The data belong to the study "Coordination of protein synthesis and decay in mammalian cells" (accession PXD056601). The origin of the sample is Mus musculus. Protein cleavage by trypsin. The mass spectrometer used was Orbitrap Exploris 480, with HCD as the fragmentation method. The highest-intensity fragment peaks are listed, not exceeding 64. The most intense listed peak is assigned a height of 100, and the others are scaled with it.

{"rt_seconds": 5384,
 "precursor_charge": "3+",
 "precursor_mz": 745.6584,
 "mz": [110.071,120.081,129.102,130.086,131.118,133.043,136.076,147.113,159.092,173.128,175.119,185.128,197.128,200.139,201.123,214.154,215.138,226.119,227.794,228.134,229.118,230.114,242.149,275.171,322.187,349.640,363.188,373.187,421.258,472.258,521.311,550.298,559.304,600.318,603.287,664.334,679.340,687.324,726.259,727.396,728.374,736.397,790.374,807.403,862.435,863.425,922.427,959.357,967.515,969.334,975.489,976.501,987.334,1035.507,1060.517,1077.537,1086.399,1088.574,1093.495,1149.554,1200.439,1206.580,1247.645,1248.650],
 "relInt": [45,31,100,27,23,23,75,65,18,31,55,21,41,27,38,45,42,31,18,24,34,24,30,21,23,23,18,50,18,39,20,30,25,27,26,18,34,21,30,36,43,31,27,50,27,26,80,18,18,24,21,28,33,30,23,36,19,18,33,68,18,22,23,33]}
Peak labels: immonium F 120.08; immonium C(cam) 133.04; immonium Y 136.08; y1 175.12; y2 322.19; y3 421.26; y4 550.30; y5 679.34; b5 726.26; y6-NH3 790.37; y6 807.40; y7 922.43; a7 959.36; b7-H2O 969.33; b7 987.33; y8 1035.51; b8 1086.40; y9 1149.55; b9 1200.44
Rank 1: MRDC[+57.0215]YC[+57.0215]TVNLDQEEVFR
Confidence: secure
Molecular formula: C92H143N27O32S3
Error: -0.9 ppm
Explained intensity: 33%
Cleavages seen: 11 of 16
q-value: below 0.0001
From protein: Ras GTPase-activating protein 3 (Rasa3, Q60790)
Species: Mus musculus
Measured neutral mass: 2233.953 Da
Order taken from the database: M1-Y5, C6-T7